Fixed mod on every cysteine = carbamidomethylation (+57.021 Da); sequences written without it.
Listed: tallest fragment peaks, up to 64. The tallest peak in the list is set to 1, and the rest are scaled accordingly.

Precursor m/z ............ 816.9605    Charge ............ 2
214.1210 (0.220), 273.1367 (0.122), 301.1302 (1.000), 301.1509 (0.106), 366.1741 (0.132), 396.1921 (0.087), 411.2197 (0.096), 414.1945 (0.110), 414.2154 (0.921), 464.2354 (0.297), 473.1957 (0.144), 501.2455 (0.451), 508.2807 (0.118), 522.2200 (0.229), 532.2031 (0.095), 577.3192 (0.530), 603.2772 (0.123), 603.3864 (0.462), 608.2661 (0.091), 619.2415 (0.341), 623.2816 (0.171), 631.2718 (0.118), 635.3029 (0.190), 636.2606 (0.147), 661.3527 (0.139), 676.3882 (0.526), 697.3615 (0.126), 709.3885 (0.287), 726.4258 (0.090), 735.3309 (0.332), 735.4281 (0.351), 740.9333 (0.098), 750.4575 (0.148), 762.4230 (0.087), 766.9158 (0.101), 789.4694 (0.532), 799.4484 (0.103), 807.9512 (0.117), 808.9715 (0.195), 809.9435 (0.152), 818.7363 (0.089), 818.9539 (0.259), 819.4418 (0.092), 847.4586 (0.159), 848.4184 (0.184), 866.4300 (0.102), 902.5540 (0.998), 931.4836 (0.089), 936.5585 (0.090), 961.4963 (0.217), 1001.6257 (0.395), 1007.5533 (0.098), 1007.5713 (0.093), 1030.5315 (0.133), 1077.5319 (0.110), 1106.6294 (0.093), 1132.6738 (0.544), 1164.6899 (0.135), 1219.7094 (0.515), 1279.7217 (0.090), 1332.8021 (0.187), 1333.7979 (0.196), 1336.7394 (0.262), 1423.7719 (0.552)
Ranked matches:
1. YHLSPVSVFPVLFK (99%)
Modifications: none | Formula: C82H121N17O18 | Precursor error: -0.7 ppm | Matched intensity: 35% | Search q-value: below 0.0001 | Precursor neutral mass: 1631.906 Da | Order taken from the database: P5-V6, S7-V8, P10-K14
Assigned peaks: b2 (301.1302), b3 (414.2154), y10 (1132.6738), y11 (1219.7094), y5 (603.3864), b4 (501.2455), y13++ (735.4281), y12 isotope (1333.7979), y12 (1332.8021), y6 (750.4575), b9 (1030.5315), b6 (697.3615), a2 (273.1367), prec-H2O++ (807.9512), y13-H2O++ (726.4258), y8 (936.5585)

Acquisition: The sample is from Adineta vaga. The sample: material: whole animal soluble protein extract. The protease here was trypsin. The peptides were measured on timsTOF Pro.